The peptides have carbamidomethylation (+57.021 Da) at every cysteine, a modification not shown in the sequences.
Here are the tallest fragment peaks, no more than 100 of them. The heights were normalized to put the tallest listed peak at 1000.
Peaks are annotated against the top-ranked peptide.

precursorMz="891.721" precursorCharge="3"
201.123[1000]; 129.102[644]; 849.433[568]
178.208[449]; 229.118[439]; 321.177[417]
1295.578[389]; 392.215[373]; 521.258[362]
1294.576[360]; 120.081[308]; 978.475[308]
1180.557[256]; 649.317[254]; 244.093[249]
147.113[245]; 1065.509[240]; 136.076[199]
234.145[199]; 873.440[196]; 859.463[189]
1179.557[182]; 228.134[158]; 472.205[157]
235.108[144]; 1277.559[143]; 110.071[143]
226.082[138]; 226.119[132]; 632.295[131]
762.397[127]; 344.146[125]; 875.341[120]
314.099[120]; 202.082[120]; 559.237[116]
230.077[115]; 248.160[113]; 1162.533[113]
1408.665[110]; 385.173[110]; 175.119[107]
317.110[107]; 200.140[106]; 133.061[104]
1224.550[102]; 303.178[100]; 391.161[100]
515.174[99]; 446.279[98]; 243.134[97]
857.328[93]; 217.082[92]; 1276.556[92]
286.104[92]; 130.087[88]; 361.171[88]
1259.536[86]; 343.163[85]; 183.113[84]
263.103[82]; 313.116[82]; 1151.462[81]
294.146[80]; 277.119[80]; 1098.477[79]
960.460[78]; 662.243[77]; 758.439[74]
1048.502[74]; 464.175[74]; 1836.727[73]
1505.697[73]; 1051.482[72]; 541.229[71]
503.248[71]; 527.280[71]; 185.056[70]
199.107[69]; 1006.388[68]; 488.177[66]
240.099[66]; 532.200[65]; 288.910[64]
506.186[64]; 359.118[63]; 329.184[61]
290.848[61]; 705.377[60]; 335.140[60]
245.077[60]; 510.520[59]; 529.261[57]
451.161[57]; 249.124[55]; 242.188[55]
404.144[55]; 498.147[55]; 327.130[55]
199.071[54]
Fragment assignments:
- 120.081: Imm-F
- 129.102: y1-H2O
- 130.087: y1-NH3
- 147.113: y1
- 199.071: internal SE-H2O
- 200.140: internal NL-CO
- 201.123: a2
- 202.082: internal SN
- 217.082: internal SE
- 228.134: internal NL
- 229.118: b2
- 230.077: internal ND
- 234.145: y2
- 235.108: internal DF-CO
- 244.093: internal DQ
- 249.124: internal FE-CO
- 263.103: internal DF
- 277.119: internal FE
- 317.110: internal SND
- 321.177: y3
- 329.184: internal SLQ
- 343.163: internal NLD
- 344.146: b3
- 391.161: internal FEN
- 392.215: y4
- 404.144: internal SSND
- 464.175: internal SNDF
- 472.205: b4
- 503.248: y5-H2O
- 506.186: internal NDFE
- 521.258: y5
- 541.229: b5-H2O
- 559.237: b5
- 632.295: y6-NH3
- 649.317: y6
- 762.397: y7
- 849.433: y8
- 857.328: b8-H2O
- 875.341: b8
- 960.460: y9-H2O
- 978.475: y9
- 1065.509: y10
- 1162.533: y11-NH3
- 1179.557: y11
- 1180.557: y11 M+1
- 1276.556: y12-H2O
- 1277.559: y12-NH3
- 1294.576: y12
- 1295.578: y12 M+1
Putative peptide: DLDQSSNDFENLDNSESLQEASSK at M+1 (prob. 90%)
Chemical formula: C107H166N30O50
Calculated mass: 2671.1369 Da
Intensity explained: 67%
Cleavages seen: 17 of 23
Order taken from the database: D1-L2, S6-D8, F9-L12

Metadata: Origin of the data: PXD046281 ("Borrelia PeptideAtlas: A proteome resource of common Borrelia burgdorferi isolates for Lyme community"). The material is from Borreliella burgdorferi. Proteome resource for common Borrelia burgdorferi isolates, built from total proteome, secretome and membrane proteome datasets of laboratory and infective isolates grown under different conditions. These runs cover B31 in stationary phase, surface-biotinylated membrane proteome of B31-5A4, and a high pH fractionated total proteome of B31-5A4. Experimental condition: run type: fraction series; strain: B31-5A4; extract: total proteome, high pH reversed-phase fractionation; fraction: fraction 7.